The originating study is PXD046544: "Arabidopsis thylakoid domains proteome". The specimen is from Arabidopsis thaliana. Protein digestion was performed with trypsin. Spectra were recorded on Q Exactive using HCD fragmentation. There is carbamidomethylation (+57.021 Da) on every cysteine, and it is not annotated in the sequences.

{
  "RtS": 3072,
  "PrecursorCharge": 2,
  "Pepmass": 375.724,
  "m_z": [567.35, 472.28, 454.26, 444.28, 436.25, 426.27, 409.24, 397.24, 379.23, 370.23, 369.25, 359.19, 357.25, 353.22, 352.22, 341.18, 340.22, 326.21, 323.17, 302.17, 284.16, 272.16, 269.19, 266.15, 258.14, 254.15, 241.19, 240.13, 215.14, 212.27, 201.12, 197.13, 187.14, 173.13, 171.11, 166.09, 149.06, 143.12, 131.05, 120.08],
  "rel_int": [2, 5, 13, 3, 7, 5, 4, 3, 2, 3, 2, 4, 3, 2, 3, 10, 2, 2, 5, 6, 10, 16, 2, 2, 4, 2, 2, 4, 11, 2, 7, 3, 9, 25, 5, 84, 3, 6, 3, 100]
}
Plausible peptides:
1. SLTLGLF (prob. 80%)
Neutral mass: 749.433 Da
Peak assignments: {"y1": 166.09, "b2": 201.12, "b3": 302.17, "b5": 472.28, "b3-H2O": 284.16, "b4-H2O": 397.24, "b5-H2O": 454.26, "b6-H2O": 567.35, "a2": 173.13, "int(LG-CO)": 143.12, "int(LG)": 171.11, "int(LT-CO)": 187.14, "int(LT-H2O)": 197.13, "int(LT)": 215.14, "int(TLG-H2O)": 254.15, "int(TLG)": 272.16, "imm(F)": 120.08}